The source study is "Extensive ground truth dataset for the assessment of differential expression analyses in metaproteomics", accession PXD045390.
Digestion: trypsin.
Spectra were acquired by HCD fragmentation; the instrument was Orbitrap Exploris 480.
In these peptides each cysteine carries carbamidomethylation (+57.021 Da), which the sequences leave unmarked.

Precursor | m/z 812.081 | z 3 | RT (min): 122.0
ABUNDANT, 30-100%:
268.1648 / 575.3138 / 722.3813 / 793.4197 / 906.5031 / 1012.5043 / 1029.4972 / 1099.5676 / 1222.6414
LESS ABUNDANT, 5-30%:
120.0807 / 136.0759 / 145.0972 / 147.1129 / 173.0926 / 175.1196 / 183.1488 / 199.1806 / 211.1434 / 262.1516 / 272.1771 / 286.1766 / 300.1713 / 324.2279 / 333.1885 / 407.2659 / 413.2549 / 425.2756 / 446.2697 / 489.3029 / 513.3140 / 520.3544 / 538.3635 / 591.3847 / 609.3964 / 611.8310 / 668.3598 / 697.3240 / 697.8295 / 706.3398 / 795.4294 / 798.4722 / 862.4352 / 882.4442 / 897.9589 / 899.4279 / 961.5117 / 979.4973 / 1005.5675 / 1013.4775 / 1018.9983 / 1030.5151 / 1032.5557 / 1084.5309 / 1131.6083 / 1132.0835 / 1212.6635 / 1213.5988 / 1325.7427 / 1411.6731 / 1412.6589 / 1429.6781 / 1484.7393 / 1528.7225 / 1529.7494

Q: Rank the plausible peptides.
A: ATLIDGAFHDVDSSVLAFEIASR
Confidence: 0.99

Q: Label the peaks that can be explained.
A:
  120.0807 F immonium
  145.0972 a2
  173.0926 b2
  175.1196 y1
  262.1516 y2
  268.1648 b3-H2O
  286.1766 b3
  333.1885 y3
  446.2697 y4
  575.3138 y5
  706.3398 b14-H2O++
  722.3813 y6
  793.4197 y7
  906.5031 y8
  1005.5675 y9
  1429.6781 b14
  1528.7225 b15
Likely also present: LPQNVNFSEIAPILCAGVTTYK/3 at m/z 812.43, with y1 147.1129, b2 211.1434, y6 668.3598, y8 899.4279, b9 1029.4972, y11 1222.6414